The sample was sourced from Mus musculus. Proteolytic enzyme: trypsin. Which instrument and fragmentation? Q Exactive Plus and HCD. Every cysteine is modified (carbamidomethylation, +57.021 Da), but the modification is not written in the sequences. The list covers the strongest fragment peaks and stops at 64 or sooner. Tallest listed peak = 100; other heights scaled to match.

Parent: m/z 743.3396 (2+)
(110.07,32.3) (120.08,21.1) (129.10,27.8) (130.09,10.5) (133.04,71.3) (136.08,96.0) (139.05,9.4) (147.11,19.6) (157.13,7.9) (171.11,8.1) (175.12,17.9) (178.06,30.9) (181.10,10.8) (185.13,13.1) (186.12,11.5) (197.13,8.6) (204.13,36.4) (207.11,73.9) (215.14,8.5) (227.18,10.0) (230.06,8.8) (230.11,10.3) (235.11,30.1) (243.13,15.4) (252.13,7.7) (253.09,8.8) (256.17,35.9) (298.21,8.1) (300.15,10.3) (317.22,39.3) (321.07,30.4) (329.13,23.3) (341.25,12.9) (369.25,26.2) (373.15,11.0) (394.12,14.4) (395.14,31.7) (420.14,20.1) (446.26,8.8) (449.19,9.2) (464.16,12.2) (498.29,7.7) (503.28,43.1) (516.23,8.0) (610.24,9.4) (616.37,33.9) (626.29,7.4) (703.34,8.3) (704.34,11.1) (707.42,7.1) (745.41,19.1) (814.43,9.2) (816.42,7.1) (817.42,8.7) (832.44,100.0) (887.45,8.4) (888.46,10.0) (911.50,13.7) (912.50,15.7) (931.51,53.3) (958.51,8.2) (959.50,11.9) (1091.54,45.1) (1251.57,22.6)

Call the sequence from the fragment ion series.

The precursor appears at m/z 743.3396 with charge 2+; its neutral mass is 1484.665 Da.

y ions in order from the C-terminus, measured from water plus a proton (19.018):
y1 147.11: +128.09 = K
y2 204.13: +57.02 = G
y3 317.22: +113.09 = L/I
y4 446.26: +129.04 = E
y5 503.28: +57.02 = G
y6 616.37: +113.09 = L/I
y7 745.41: +129.04 = E
y8 832.44: +87.03 = S
y9 931.51: +99.07 = V
y10 1091.54: +160.03 = C(+57.02)
y11 1251.57: +160.03 = C(+57.02)
Remaining mass between the last y ion and MH+: 234.10 = maybe A + Y, or F + S, or H + P; order not shown

Reading the b ions from the N-terminus, with a proton (1.007) as the start:
b2 235.11: +234.10 = maybe A + Y, or F + S, or H + P; order not shown
b3 395.14: +160.03 = C(+57.02)

That gives <234.10>CCVSELGELGK; these steps do not settle the rest. Read L as L or I.

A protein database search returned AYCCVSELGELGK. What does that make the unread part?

AY accounts for the 234.10 gap (calc. 234.100).
The whole peptide comes to 1484.664 Da, against 1484.665 measured.

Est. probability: 0.99
Annotated peaks: 129.10 is y1-H2O; 130.09 is y1-NH3; 133.04 is imm(C(cam)); 136.08 is imm(Y); 147.11 is y1; 171.11 is int. LG; 186.12 is y2-H2O; 204.13 is y2; 207.11 is a2; 215.14 is int. EL-CO; 235.11 is b2; 243.13 is int. EL; 300.15 is int. ELG; 317.22 is y3; 321.07 is int. CC; 395.14 is b3; 420.14 is int. CCV; 446.26 is y4; 503.28 is y5; 616.37 is y6; 626.29 is y11²⁺; 745.41 is y7; 814.43 is y8-H2O; 832.44 is y8; 931.51 is y9; 1091.54 is y10; 1251.57 is y11